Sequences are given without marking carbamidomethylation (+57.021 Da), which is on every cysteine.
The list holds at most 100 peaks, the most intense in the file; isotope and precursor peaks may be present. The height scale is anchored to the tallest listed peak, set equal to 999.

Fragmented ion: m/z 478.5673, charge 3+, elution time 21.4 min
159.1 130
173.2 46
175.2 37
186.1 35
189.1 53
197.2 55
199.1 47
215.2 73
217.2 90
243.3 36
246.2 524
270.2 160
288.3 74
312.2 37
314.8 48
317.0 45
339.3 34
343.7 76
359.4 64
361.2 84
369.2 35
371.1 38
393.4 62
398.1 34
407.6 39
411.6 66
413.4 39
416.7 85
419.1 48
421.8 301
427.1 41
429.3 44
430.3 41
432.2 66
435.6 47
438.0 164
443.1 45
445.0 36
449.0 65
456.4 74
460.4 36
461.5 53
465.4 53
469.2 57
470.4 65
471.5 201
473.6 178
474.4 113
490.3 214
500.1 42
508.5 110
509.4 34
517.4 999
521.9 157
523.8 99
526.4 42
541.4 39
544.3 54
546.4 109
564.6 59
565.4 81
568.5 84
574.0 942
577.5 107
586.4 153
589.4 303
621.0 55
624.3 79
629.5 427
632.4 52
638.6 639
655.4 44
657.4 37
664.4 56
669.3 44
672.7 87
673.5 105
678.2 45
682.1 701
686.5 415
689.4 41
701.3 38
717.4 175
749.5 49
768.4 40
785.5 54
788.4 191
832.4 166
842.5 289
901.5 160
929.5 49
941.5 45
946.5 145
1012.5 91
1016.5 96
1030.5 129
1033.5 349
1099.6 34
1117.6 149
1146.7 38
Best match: ASEISNDKVEDAR [secure, 99%]
PTMs: none
Formula: C57H96N18O25
Error: +0.5 ppm
Matched intensity: 52%
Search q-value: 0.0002
Precursor neutral mass: 1432.680 Da
Interpreted peaks: b2 (159.1), y1 (175.2), y2 (246.2), b3-18 (270.2), b3 (288.3), y3 (361.2), y7^2+ (416.7), y8^2+ (473.6), y4 (490.3), y9-18^2+ (508.5), y9^2+ (517.4), y10^2+ (574.0), y5 (589.4), y11-18^2+ (629.5), y11^2+ (638.6), y12^2+ (682.1), y6 or b7 (717.4), y7 (832.4), y8 (946.5), y9-17 (1016.5), y9 (1033.5), y10 (1146.7)

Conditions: Conditions of this sample: run type: fraction series; organism: Candidatus Nanohaloarchaeum antarcticus with Halorubrum lacusprofundi (enrichment co-culture); material: cells (whole cell protein extract); extract: SDS-PAGE gel slice, in-gel trypsin digest; fraction: gel slice 52-95 kDa. Protein cleavage by trypsin. Note that the instrument was Orbitrap Fusion Lumos. Fragment m/z values are accurate only to about 0.5.